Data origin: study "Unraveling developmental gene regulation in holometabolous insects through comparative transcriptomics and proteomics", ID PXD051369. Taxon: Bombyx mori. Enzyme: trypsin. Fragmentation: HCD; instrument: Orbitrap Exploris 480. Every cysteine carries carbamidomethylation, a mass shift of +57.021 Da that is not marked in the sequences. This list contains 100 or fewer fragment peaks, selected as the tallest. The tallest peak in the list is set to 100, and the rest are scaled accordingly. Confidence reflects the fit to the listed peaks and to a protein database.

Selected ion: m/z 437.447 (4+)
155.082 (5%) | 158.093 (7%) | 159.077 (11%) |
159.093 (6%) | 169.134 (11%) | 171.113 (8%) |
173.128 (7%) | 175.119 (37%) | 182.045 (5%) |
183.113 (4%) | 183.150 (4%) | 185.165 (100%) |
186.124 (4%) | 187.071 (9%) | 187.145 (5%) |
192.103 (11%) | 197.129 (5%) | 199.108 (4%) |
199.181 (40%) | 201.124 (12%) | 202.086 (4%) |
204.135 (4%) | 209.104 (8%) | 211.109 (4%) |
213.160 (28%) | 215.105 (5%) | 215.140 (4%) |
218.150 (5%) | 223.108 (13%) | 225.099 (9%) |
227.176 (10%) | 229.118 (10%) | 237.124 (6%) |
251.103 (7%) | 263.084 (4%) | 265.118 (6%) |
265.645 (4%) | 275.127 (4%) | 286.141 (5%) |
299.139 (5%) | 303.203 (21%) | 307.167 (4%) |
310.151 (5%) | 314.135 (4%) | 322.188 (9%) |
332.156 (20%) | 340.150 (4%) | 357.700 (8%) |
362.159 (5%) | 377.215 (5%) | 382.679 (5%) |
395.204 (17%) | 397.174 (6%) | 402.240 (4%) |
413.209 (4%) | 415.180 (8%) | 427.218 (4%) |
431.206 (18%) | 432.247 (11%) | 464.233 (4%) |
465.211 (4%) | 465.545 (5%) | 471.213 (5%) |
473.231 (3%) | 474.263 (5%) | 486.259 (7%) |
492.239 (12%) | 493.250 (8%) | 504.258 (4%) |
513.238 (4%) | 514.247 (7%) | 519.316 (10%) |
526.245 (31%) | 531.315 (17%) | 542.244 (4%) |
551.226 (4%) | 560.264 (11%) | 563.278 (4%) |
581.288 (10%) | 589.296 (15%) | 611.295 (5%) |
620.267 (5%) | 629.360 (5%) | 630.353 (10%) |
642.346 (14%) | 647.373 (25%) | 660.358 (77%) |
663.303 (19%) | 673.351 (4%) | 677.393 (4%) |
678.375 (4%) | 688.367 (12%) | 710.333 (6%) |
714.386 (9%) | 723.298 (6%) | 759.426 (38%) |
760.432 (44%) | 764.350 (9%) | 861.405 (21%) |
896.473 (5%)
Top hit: YTAHSYYPTHMYGR (secure)
Elemental formula: C80H107N21O22S
Monoisotopic mass: 1745.7620 Da
Matched intensity: 19%
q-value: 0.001
Cleavage: one end was not made by the enzyme
Identified fragments: [(175.119, "y1"), (395.204, "y3"), (526.245, "y4"), (663.303, "y5"), (332.156, "y5++"), (764.350, "y6"), (382.679, "y6++"), (861.405, "y7"), (431.206, "y7++"), (471.213, "y11+++"), (265.118, "b2"), (362.159, "b6++"), (158.093, "y1-NH3"), (237.124, "a2")]